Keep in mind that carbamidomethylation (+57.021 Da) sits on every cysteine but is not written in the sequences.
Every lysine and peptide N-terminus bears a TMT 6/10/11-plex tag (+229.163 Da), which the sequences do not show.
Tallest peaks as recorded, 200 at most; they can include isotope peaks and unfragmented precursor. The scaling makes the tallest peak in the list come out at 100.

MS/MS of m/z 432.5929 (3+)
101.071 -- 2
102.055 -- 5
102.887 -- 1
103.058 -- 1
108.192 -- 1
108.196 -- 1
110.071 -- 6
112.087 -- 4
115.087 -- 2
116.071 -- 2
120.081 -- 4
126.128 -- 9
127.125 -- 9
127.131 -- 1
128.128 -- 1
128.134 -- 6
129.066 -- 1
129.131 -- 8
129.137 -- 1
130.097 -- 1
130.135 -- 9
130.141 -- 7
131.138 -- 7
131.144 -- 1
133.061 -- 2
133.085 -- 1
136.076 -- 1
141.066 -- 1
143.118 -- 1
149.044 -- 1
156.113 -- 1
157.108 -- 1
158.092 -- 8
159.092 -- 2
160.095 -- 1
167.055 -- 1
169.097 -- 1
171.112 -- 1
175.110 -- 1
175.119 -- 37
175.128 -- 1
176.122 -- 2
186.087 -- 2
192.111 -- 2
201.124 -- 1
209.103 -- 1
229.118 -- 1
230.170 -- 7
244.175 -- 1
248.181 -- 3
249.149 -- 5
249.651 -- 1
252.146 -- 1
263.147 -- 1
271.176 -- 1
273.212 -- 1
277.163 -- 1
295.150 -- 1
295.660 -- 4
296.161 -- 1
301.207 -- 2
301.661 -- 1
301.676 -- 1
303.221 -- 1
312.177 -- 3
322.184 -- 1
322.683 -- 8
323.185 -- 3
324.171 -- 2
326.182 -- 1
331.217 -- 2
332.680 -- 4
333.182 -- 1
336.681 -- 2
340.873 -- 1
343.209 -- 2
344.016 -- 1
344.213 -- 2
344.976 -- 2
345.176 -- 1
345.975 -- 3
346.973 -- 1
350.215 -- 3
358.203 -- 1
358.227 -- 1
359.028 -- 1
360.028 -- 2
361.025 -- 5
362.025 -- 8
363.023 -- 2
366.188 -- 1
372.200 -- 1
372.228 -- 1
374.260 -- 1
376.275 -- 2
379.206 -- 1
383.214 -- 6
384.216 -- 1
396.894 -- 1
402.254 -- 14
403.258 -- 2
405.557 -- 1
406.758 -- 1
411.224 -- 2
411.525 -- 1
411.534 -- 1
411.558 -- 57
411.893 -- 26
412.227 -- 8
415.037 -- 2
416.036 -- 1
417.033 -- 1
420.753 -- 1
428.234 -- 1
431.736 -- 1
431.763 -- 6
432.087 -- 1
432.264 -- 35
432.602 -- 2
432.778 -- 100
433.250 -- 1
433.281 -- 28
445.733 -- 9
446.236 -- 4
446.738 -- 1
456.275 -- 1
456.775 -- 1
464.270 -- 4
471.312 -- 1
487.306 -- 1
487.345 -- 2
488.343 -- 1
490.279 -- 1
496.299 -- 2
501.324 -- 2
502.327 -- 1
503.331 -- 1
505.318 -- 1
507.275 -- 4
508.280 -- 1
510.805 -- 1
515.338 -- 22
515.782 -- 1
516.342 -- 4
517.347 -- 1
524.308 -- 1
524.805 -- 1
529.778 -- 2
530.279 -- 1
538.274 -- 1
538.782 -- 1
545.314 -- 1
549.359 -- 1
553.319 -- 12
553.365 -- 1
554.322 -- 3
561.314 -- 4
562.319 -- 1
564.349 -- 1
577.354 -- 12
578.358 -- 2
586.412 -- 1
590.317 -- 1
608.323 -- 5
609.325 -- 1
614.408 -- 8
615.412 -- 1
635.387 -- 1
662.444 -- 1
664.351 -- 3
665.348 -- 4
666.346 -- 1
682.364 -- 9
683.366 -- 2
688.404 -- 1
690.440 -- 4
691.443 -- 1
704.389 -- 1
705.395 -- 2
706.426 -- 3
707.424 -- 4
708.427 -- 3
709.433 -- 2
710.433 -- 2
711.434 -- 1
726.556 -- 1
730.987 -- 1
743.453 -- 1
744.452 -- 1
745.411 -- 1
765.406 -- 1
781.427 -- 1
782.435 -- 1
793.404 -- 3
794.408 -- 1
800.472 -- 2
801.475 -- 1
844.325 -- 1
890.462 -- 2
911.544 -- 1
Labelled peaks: [(175.119, "y1 +R"), (312.177, "y2 +H"), (383.214, "y3 +A"), (192.111, "y3 2+"), (496.299, "y4 +L"), (553.319, "y5 +G"), (277.163, "y5 2+"), (682.364, "y6 +E"), (781.427, "y7 +V"), (331.217, "b1 +T"), (402.254, "b2 +A"), (515.338, "b3 +I"), (614.408, "b4 +V"), (743.453, "b5 +E"), (800.472, "b6 +G"), (157.108, "y1-H2O"), (158.092, "y1-NH3"), (295.150, "y2-NH3"), (366.188, "y3-NH3"), (664.351, "y6-H2O"), (332.680, "y6-H2O 2+"), (303.221, "a1"), (374.260, "a2"), (487.345, "a3"), (586.412, "a4"), (379.206, "internal-GLAH"), (102.055, "imm E"), (110.071, "imm H"), (112.087, "imm R-NH3"), (230.170, "intact tag"), (126.128, "reporter ion"), (127.125, "reporter ion"), (127.131, "reporter ion"), (128.128, "reporter ion"), (128.134, "reporter ion"), (129.131, "reporter ion"), (129.137, "reporter ion"), (130.135, "reporter ion"), (130.141, "reporter ion"), (131.138, "reporter ion"), (131.144, "reporter ion"), (103.058, "imm E iso1"), (176.122, "y1 iso1"), (333.182, "y6-H2O 2+ iso1"), (384.216, "y3 iso1"), (403.258, "b2 iso1"), (516.342, "b3 iso1"), (517.347, "b3 iso2"), (554.322, "y5 iso1"), (615.412, "b4 iso1"), (683.366, "y6 iso1"), (782.435, "y7 iso1"), (801.475, "b6 iso1")]
Plausible peptides:
1. TAIVEGLAHR 99%
Molecular formula: C54[13C]4H99N16[15N]O16
Calculated mass: 1294.7560 Da
Mass error: +0.7 ppm
Intensity explained: 33%
Cleavages seen: 9 of 9
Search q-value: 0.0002
Protein's organism: Oceanidesulfovibrio marinus
Order taken from the database: none

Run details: The sample derives from Oceanidesulfovibrio marinus. Conditions of this sample: run type: fraction series; strain: CS1; material: cells. Proteins were cut into peptides with trypsin. Acquired on Q Exactive Plus with HCD.